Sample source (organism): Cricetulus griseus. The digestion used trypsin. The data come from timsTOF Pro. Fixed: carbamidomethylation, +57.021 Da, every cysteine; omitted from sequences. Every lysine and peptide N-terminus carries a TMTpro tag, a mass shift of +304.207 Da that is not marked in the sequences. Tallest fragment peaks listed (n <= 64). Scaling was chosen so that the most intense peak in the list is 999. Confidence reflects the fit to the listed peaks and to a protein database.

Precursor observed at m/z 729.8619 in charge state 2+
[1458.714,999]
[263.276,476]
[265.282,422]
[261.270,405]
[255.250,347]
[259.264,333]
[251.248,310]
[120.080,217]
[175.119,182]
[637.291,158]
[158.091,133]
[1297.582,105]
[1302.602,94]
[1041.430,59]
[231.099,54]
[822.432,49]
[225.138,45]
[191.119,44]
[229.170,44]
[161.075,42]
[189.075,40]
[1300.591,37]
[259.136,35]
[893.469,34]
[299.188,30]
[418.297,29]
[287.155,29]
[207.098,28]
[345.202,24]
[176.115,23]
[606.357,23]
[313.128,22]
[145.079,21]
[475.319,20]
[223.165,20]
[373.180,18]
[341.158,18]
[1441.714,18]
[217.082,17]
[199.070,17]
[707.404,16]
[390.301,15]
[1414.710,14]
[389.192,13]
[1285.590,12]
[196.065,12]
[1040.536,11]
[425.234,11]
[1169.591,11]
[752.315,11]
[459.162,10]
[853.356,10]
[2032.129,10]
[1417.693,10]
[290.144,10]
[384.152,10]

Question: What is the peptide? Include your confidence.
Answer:
- LGMTDAFEDR (prob. 99%)

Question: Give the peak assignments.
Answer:
y_1 175.119
y_2 290.144
y_5 637.291
y_6 752.315
y_7 853.356
y_9 1041.430
b_1 418.297
b_2 475.319
b_3 606.357
b_4 707.404
b_5 822.432
b_6 893.469
b_7 1040.536
b_8 1169.591
y_1-NH3 158.091
a_1 390.301
precursor 1458.714
imm. F 120.080

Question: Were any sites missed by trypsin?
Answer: Count: 0.

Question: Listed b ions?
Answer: b1, b2, b3, b4, b5, b6, b7 and b8.